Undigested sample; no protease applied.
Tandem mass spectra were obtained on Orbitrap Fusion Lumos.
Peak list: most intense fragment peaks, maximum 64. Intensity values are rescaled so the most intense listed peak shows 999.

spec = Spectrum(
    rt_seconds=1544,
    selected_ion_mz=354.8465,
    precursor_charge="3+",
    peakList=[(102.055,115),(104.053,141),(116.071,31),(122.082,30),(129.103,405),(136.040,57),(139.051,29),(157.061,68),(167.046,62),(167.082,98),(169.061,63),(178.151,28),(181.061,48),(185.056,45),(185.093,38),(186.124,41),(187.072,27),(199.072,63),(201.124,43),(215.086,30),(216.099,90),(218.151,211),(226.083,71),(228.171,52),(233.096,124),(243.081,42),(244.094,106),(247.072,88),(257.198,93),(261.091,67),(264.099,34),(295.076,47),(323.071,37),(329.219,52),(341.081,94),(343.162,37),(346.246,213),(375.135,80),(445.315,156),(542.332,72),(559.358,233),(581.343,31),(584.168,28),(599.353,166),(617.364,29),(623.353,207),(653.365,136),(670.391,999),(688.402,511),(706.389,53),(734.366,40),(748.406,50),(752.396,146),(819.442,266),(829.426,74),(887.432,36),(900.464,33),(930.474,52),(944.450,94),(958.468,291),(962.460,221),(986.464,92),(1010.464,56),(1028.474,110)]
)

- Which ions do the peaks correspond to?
  218.151: y2 +KA, 346.246: y3 +K, 445.315: y4 +V, 559.358: y5 +N, 688.402: y6 +E, 819.442: y7 +M, 244.094: b2 +NE, 375.135: b3 +M, 201.124: y2-17, 329.219: y3-17, 542.332: y5-17, 670.391: y6-18, 930.474: y8-18, 226.083: b2-18, 216.099: a2, 228.171: internal VK, 233.096: internal EM-28, 243.081: internal EM-18, 257.198: internal KK, 261.091: internal EM, 343.162: internal ENV, 102.055: imm(E), 104.053: imm(M)

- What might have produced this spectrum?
  NEMENVKKA
ID confidence: very high, 99%

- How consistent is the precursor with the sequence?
  The computed m/z is 354.8465; the error is therefore +0.1 ppm.

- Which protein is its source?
  Lethal(3)malignant brain tumor-like protein 3 (L3MBTL3, Q96JM7), residues 50 to 58.